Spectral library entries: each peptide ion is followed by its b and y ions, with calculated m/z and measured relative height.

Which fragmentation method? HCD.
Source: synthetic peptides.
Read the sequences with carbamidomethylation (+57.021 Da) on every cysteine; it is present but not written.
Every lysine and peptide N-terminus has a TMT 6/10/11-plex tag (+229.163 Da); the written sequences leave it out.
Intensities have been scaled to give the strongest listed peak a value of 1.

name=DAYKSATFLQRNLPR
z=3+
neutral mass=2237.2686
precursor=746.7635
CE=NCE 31
mz 175.119 abund 0.83 y1
mz 272.172 abund 0.50 y2
mz 345.197 abund 0.67 b1
mz 385.256 abund 0.17 y3
mz 448.775 abund 0.17 y7++
mz 499.299 abund 0.33 y4
mz 598.340 abund 0.33 b7++
mz 608.352 abund 0.17 y10++
mz 671.874 abund 0.17 b8++
mz 728.416 abund 0.33 b9++
mz 870.496 abund 0.17 b11++
mz 912.028 abund 0.17 y13++
mz 927.517 abund 0.50 b12++
mz 947.547 abund 0.83 y14++
mz 984.059 abund 0.33 b13++
mz 1032.586 abund 1.00 b14++

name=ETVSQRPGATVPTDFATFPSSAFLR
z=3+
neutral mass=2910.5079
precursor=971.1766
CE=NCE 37
mz 175.119 abund 0.34 y1
mz 288.203 abund 0.04 y2
mz 359.213 abund 0.15 b1
mz 389.216 abund 0.04 y7++
mz 435.271 abund 0.02 y3
mz 460.260 abund 0.11 b2
mz 465.764 abund 0.15 b6++
mz 506.309 abund 0.04 y4
mz 542.801 abund 0.02 b8++
mz 559.329 abund 0.15 b3
mz 578.320 abund 0.02 b9++
mz 593.341 abund 0.04 y5
mz 628.843 abund 0.19 b10++
mz 646.361 abund 0.09 b4
mz 678.378 abund 0.28 b11++
mz 680.373 abund 0.06 y6
mz 726.904 abund 0.04 b12++
mz 774.419 abund 0.11 b5
mz 777.425 abund 0.45 y7
mz 778.891 abund 0.02 y14++
mz 834.941 abund 1.00 b14++
mz 908.476 abund 0.19 b15++
mz 924.494 abund 0.17 y8
mz 943.994 abund 0.21 b16++
mz 994.518 abund 0.17 b17++
mz 1025.542 abund 0.19 y9
mz 1068.052 abund 0.11 b18++
mz 1096.579 abund 0.13 y10
mz 1133.584 abund 0.02 y21++
mz 1177.100 abund 0.04 y22++
mz 1226.635 abund 0.06 y23++
mz 1243.647 abund 0.47 y11
mz 1256.680 abund 0.02 b10
mz 1277.158 abund 0.15 y24++
mz 1312.663 abund 0.02 b23++
mz 1358.674 abund 0.09 y12
mz 1369.205 abund 0.06 b24++
mz 1459.722 abund 0.04 y13
mz 1556.774 abund 0.30 y14
mz 1655.843 abund 0.02 y15
mz 1668.875 abund 0.02 b14
mz 1982.002 abund 0.04 y19

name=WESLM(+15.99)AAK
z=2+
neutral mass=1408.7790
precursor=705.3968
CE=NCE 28
mz 376.276 abund 0.77 y1
mz 416.250 abund 0.90 b1
mz 447.313 abund 0.40 y2
mz 518.350 abund 0.51 y3
mz 545.292 abund 1.00 b2
mz 665.385 abund 0.35 y4
mz 745.408 abund 0.51 b4
mz 778.469 abund 0.12 y5
mz 865.501 abund 0.41 y6
mz 892.444 abund 0.17 b5
mz 963.481 abund 0.17 b6
mz 994.544 abund 0.29 y7
mz 1034.518 abund 0.17 b7

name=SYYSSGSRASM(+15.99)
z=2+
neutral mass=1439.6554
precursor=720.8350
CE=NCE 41
mz 166.053 abund 0.33 y1
mz 253.085 abund 0.22 y2
mz 284.131 abund 0.24 y5++
mz 317.202 abund 1.00 b1
mz 480.266 abund 0.99 b2
mz 559.277 abund 0.59 b8++
mz 594.796 abund 0.11 b9++
mz 638.312 abund 0.24 b10++
mz 643.329 abund 0.99 b3
mz 730.361 abund 0.86 b4
mz 817.393 abund 0.61 b5
mz 874.414 abund 0.68 b6
mz 961.446 abund 0.77 b7

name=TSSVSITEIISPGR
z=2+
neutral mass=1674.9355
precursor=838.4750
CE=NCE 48
mz 175.119 abund 0.86 y1
mz 329.193 abund 0.56 y3
mz 331.218 abund 0.52 b1
mz 416.225 abund 0.33 y4
mz 418.250 abund 0.42 b2
mz 505.282 abund 0.76 b3
mz 529.309 abund 0.14 y5
mz 604.350 abund 0.56 b4
mz 642.393 abund 0.19 y6
mz 673.370 abund 0.44 y13++
mz 691.382 abund 1.00 b5
mz 771.436 abund 0.22 y7
mz 804.466 abund 0.19 b6
mz 905.514 abund 0.18 b7
mz 1034.557 abund 0.20 b8

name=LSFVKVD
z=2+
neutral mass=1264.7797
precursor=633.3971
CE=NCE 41
mz 343.254 abund 0.62 b1
mz 430.286 abund 0.72 b2
mz 517.344 abund 0.52 b5++
mz 566.878 abund 0.11 b6++
mz 577.355 abund 1.00 b3
mz 590.371 abund 0.57 y3
mz 676.423 abund 0.79 b4
mz 689.440 abund 0.36 y4
mz 836.508 abund 0.19 y5
mz 923.540 abund 0.62 y6

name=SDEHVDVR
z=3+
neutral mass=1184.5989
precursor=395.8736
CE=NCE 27
mz 175.119 abund 0.11 y1
mz 274.187 abund 1.00 y2
mz 313.174 abund 0.27 y5++
mz 349.669 abund 0.51 b4++
mz 377.696 abund 0.31 y6++
mz 389.214 abund 0.34 y3
mz 399.203 abund 0.04 b5++
mz 432.229 abund 0.89 b2
mz 435.209 abund 0.11 y7++
mz 456.717 abund 0.52 b6++
mz 488.283 abund 0.41 y4
mz 561.272 abund 0.51 b3
mz 698.331 abund 0.09 b4

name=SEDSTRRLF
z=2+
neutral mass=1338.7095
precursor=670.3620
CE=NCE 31
mz 317.202 abund 0.13 b1
mz 390.230 abund 0.11 y6++
mz 435.271 abund 0.21 y3
mz 446.245 abund 0.22 b2
mz 447.743 abund 0.10 y7++
mz 531.281 abund 0.42 b7++
mz 561.272 abund 1.00 b3
mz 587.823 abund 0.38 b8++
mz 779.452 abund 0.60 y6
mz 894.479 abund 0.17 y7
mz 905.453 abund 0.12 b6

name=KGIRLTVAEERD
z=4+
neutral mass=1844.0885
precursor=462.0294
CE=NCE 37
mz 134.045 abund 0.19 y1
mz 290.146 abund 0.41 y2
mz 294.218 abund 0.09 b1++
mz 305.216 abund 0.38 b4+++
mz 322.728 abund 0.25 b2++
mz 376.594 abund 0.16 b6+++
mz 379.270 abund 0.41 b3++
mz 409.616 abund 0.19 b7+++
mz 419.188 abund 1.00 y3
mz 457.321 abund 0.06 b4++
mz 476.310 abund 0.94 b9+++
mz 513.863 abund 0.06 b5++
mz 519.324 abund 0.53 b10+++
mz 544.788 abund 0.03 y9++
mz 548.231 abund 0.38 y4
mz 613.921 abund 0.12 b7++
mz 619.268 abund 0.97 y5
mz 629.841 abund 0.09 y11++
mz 649.440 abund 0.16 b8++
mz 713.961 abund 0.19 b9++
mz 718.337 abund 0.31 y6
mz 819.384 abund 0.19 y7
mz 932.468 abund 0.09 y8